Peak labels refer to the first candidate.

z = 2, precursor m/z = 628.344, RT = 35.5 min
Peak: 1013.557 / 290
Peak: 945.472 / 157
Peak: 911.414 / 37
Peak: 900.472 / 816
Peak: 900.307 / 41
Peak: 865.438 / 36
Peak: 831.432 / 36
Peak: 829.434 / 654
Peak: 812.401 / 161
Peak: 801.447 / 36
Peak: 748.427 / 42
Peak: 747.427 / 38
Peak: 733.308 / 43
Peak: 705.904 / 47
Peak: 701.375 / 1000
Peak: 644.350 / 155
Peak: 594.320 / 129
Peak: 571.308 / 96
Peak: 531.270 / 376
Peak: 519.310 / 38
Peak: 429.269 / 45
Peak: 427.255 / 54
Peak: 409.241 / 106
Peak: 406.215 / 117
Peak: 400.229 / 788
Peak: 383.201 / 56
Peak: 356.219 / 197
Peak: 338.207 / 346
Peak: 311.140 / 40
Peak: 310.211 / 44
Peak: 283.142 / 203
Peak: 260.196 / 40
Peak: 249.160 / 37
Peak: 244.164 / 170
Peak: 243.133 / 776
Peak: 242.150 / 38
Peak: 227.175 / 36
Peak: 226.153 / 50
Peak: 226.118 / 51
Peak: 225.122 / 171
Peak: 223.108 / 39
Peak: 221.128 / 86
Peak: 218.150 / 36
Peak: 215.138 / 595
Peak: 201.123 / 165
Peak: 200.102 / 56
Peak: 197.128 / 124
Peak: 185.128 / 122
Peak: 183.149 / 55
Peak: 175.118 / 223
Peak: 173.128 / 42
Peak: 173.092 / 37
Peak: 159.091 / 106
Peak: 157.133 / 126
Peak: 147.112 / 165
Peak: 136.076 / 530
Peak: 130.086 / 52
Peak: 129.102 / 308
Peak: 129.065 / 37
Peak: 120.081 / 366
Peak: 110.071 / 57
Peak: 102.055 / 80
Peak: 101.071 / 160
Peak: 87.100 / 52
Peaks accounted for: 101.071: imm. Q, 102.055: a1, 157.133: internal LA-CO, 175.118: y1, 185.128: internal LA, 200.102: internal AQ, 215.138: a2, 225.122: b2-H2O, 226.118: internal PQ, 227.175: internal LL, 243.133: b2, 338.207: b3-H2O, 356.219: b3, 383.201: y3-NH3, 400.229: y3, 409.241: b4-H2O, 427.255: b4, 531.270: y4, 594.320: b6-H2O, 644.350: y5, 701.375: y6, 812.401: y7-NH3, 829.434: y7, 900.472: y8, 1013.557: y9
Possible peptides:
1. ELLAQGLMPQR [high, 99%]
Molecular formula: C54H94N16O16S; Bonds covered: 8 of 10; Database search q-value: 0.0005; Order taken from the database: E1-L2, P9-Q10

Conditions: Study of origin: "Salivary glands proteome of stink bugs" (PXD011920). Recorded for this sample: material: salivary glands (mature females); extract: soluble protein, trypsin digest. The peptides result from digestion with trypsin. Tandem mass spectra were obtained on Q Exactive Plus.